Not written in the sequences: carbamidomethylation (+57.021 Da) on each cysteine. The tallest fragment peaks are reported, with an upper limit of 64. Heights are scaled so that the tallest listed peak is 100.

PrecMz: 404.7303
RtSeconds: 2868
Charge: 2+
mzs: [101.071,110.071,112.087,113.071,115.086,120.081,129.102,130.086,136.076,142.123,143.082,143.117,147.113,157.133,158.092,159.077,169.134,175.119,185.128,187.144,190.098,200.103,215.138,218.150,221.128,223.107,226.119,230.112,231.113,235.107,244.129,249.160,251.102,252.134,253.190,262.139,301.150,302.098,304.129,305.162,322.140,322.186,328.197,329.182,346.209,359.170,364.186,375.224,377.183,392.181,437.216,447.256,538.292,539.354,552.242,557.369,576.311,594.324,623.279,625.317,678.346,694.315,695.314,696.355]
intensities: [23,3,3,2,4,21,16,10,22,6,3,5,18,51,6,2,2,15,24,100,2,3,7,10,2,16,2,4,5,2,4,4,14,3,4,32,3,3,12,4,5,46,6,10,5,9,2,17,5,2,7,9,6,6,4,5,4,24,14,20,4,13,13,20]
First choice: TIFTQAK [99%]
Mods: none
Molecular formula: C37H61N9O11
Monoisotopic mass: 807.4491 Da
Precursor mass error: -3.7 ppm
Explained intensity: 38%
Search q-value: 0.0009
Protein's organism: Vibrio anguillarum
Precursor neutral mass: 807.446 Da
Residues whose order the peaks leave open: T1-I2
Interpreted peaks: 101.071 is imm. Q | 120.081 is imm. F | 129.102 is y1-H2O | 130.086 is y1-NH3 | 147.113 is y1 | 187.144 is a2 | 215.138 is b2 | 218.150 is y2 | 301.150 is internal TQA | 328.197 is y3-H2O | 329.182 is y3-NH3 | 346.209 is y3 | 359.170 is internal FTQ-H2O | 377.183 is internal FTQ | 447.256 is y4 | 576.311 is y5-H2O | 594.324 is y5
Further peaks fit a co-eluting peptide: LAADDFR (2+, m/z 404.20): 175.119 is y1 | 185.128 is b2 | 322.186 is y2 | 437.216 is y3 | 552.242 is y4 | 623.279 is y5 | 694.315 is y6

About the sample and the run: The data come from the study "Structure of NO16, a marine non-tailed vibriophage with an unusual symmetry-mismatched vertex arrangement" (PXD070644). The study's record names Vibrio anguillarum and Elsinorevirus NO16. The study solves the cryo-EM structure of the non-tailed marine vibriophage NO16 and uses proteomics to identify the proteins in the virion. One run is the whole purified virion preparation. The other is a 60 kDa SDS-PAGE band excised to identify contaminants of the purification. Conditions of this sample: strain: NO16; material: purified virions; extract: S-Trap trypsin digestion; genome: MH730557. Digestion protease: trypsin. Acquired on Orbitrap Exploris 240 with HCD.